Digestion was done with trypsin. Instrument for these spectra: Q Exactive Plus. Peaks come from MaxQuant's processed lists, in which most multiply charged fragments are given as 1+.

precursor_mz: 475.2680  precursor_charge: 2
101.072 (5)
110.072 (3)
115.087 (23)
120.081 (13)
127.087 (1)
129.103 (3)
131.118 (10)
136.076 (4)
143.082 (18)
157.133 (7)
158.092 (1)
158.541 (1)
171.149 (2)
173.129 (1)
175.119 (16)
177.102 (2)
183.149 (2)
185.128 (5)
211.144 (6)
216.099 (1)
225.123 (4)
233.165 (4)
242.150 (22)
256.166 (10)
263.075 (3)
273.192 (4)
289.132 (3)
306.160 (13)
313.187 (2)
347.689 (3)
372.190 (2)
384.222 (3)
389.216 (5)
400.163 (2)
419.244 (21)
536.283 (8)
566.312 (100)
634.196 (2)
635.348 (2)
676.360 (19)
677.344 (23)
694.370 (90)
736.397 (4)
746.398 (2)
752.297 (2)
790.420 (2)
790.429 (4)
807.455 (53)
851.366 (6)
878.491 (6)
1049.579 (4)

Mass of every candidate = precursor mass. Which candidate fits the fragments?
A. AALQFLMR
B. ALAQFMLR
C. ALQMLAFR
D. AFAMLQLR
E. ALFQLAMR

The peptide is AALQFLMR (A). A count of matched b and y ions gives 11 for A, 9 for B, 4 for C, 2 for D and 4 for E.

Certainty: 0.99
Interpreted peaks: [(101.072, "imm. Q"), (115.087, "a2"), (120.081, "imm. F"), (143.082, "b2"), (157.133, "int(AL-CO)"), (158.092, "y1-NH3"), (175.119, "y1"), (185.128, "int(AL)"), (242.150, "int(LQ)"), (256.166, "b3"), (289.132, "y2-NH3"), (306.160, "y2"), (313.187, "int(ALQ)"), (347.689, "y5(2+)"), (384.222, "b4"), (389.216, "int(LQF)"), (419.244, "y3"), (566.312, "y4"), (677.344, "y5-NH3"), (694.370, "y5"), (790.429, "y6-NH3"), (807.455, "y6"), (878.491, "y7")]